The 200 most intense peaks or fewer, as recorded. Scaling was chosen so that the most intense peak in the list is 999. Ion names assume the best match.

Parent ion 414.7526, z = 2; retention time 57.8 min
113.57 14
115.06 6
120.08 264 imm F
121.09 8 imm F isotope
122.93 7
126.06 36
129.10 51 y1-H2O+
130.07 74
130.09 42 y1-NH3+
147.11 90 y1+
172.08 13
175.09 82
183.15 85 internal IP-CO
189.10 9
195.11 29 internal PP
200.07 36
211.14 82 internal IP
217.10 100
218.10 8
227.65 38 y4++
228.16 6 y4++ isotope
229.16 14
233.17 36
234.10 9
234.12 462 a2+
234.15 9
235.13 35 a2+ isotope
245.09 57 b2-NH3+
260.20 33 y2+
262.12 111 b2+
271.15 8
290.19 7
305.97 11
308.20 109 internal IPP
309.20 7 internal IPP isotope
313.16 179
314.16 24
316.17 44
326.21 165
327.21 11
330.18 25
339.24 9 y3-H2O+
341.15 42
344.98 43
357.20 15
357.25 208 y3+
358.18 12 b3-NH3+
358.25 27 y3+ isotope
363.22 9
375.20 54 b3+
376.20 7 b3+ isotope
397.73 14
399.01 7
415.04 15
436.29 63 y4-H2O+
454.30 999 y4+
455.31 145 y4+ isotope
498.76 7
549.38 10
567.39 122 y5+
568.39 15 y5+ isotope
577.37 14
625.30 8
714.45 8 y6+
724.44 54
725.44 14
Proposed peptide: NFIPPIK
Estimated probability: 99%
Other possibilities: n/a
Modifications: none; Precursor error: +0.1 ppm; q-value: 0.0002; Source protein: Oxidoreductase (CD630_16230, Q186H7); Species: Clostridioides difficile; Order not shown by the fragments: none

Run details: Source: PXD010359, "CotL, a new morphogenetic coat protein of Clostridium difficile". The origin of the sample is Clostridioides difficile 630. Sample details: strain: 630; material: spores; extract: total spore proteins, urea 8 M. Proteolysis was carried out with trypsin. Spectra were recorded on Q Exactive HF using HCD fragmentation.